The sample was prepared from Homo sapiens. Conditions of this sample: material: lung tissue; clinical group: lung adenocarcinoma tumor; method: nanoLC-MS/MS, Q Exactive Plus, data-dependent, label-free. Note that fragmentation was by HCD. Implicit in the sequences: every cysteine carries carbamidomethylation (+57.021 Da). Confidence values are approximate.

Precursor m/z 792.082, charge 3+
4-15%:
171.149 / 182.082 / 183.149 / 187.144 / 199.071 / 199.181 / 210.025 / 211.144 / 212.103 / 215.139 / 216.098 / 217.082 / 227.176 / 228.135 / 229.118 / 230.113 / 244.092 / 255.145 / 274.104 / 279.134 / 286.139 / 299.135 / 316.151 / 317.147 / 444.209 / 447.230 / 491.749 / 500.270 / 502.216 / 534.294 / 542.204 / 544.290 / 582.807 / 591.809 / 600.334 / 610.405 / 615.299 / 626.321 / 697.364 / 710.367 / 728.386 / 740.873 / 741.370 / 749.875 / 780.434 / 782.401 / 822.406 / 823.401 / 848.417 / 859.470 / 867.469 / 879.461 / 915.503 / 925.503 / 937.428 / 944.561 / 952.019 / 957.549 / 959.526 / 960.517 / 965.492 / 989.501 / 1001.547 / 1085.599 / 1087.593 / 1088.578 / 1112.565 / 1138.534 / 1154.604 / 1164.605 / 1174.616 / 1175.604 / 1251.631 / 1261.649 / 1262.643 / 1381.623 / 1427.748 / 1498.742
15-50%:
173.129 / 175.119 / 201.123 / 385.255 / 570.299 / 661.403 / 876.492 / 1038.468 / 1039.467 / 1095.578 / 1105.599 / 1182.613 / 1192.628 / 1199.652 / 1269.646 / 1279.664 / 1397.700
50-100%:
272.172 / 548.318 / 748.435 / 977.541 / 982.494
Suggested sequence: DGIQRPLSDISSQTQSIYIPR, confident
Theoretical neutral mass: 2373.2288 Da
Intensity explained: 71%
Cleavages seen: 16 of 20
Measured neutral mass: 2373.224 Da
Residues whose order the peaks leave open: D1-I3, Q4-R5, P6-L7
Peak identities: {"internal LS-CO": 173.129, "y1": 175.119, "internal PL-CO": 183.149, "internal LS": 201.123, "internal PL": 211.144, "internal QT-H2O": 212.103, "internal SQ": 216.098, "internal DI": 229.118, "internal QT": 230.113, "y2-NH3": 255.145, "y2": 272.172, "b3": 286.139, "internal SQT-H2O": 299.135, "internal LSD": 316.151, "internal SQT": 317.147, "y3": 385.255, "b9(2+)": 491.749, "y4": 548.318, "b5": 570.299, "b11-H2O(2+)": 582.807, "b11(2+)": 591.809, "b12-H2O(2+)": 626.321, "y5": 661.403, "b14-H2O(2+)": 740.873, "b14-NH3(2+)": 741.370, "y6": 748.435, "b14(2+)": 749.875, "b7": 780.434, "b16-H2O(2+)": 848.417, "y7-NH3": 859.470, "b8": 867.469, "y7": 876.492, "y8-H2O": 959.526, "y8-NH3": 960.517, "y8": 977.541, "b9": 982.494, "y9-H2O": 1087.593, "y9-NH3": 1088.578, "b10": 1095.578, "y9": 1105.599, "b11-H2O": 1164.605, "y10-H2O": 1174.616, "y10-NH3": 1175.604, "b11": 1182.613, "y10": 1192.628, "b12-H2O": 1251.631, "y11-H2O": 1261.649, "y11-NH3": 1262.643, "b12": 1269.646, "y11": 1279.664, "b13": 1397.700, "b14": 1498.742}